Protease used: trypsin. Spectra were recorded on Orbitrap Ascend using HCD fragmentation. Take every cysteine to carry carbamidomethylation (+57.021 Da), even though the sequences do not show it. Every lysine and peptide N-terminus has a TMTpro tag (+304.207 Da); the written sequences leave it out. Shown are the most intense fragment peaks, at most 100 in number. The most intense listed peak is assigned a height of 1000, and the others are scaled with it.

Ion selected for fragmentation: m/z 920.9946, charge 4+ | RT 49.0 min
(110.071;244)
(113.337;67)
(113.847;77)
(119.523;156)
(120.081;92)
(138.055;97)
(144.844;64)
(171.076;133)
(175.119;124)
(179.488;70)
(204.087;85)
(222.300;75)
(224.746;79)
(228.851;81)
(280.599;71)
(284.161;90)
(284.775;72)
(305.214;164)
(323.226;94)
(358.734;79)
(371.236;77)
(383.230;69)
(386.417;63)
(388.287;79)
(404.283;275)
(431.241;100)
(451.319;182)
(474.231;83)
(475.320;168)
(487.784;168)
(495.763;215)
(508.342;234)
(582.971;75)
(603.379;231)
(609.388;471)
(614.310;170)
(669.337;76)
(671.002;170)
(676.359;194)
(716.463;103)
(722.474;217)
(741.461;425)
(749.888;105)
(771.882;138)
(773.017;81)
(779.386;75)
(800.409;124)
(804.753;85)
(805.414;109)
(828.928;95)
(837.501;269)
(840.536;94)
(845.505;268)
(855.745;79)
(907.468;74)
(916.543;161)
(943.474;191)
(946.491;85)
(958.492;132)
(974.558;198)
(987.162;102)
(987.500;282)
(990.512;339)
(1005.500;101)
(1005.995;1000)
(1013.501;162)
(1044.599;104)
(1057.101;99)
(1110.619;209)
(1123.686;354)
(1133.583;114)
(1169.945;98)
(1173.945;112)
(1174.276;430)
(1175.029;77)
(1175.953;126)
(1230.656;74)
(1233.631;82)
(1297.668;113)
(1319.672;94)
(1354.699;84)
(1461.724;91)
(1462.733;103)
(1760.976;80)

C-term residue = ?
Lysine [K].

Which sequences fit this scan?
1. VAQLEAQCQEPCKDTVQIHDITGK, 0.99

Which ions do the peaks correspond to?
110.071 is immonium H, 305.214 is intact tag, 404.283 is b1, 451.319 is y1, 475.320 is b2, 487.784 is y6²⁺, 508.342 is y2, 603.379 is b3, 609.388 is y3, 716.463 is b4, 722.474 is y4, 805.414 is internal PCKD, 837.501 is y5, 845.505 is b5, 916.543 is b6, 974.558 is y6, 987.162 is b20³⁺, 987.500 is b20³⁺ M+1, 1044.599 is b7, 1110.619 is y14²⁺, 1133.583 is b14²⁺, 1230.656 is y16-NH3²⁺, 1233.631 is b16²⁺, 1297.668 is b17²⁺, 1461.724 is b10, 1462.733 is b10 M+1